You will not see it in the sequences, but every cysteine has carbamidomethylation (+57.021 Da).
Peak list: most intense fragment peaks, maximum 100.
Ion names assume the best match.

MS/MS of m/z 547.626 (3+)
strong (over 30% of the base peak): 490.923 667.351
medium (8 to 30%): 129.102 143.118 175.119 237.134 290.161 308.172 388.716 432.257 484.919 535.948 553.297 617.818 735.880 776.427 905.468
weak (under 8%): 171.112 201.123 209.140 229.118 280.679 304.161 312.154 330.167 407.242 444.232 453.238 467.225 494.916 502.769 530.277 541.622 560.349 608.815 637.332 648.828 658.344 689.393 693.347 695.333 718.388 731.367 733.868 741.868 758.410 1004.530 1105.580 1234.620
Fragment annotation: 175.119 y1 | 304.161 y2 | 432.257 y3 | 560.349 y4 | 280.679 y4++ | 689.393 y5 | 776.427 y6 | 388.716 y6++ | 905.468 y7 | 453.238 y7++ | 1004.530 y8 | 502.769 y8++ | 1105.580 y9 | 553.297 y9++ | 1234.620 y10 | 617.818 y10++ | 667.351 y11++ | 735.880 y12++ | 490.923 y12+++ | 171.112 b2 | 308.172 b3 | 407.242 b4 | 637.332 b6 | 733.868 b13++ | 758.410 y6-H2O | 444.232 y7-H2O++ | 608.815 y10-H2O++ | 658.344 y11-H2O++ | 290.161 b3-H2O | 718.388 b7-H2O | 143.118 a2 | 541.622 p-H2O+++ | 201.123 int. TV | 209.140 int. HV-CO | 229.118 int. VE | 237.134 int. HV | 312.154 int. VET-H2O | 330.167 int. VET | 467.225 int. HVET
Possible sequences:
1) GIHVETVESEKKER (near certain, 99%)
Molecular formula: C69H117N21O25
Theoretical neutral mass: 1639.8529 Da
Matched intensity: 87%
Bond coverage: 12 of 13
Residues whose order the peaks leave open: G1-I2

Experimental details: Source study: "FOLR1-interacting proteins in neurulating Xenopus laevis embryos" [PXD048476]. Source species: Xenopus laevis. The study asks how folate receptor 1 (FOLR1) acts during neural tube formation beyond its role in folate transport. FOLR1 was immunoprecipitated from lysates of neurulating Xenopus laevis embryos, and the co-precipitated proteins were identified by LC-MS/MS. Control immunoprecipitations used anti-GFP antibody or normal rabbit IgG. Cleaved with trypsin. The experiment used Q Exactive as its mass spectrometer.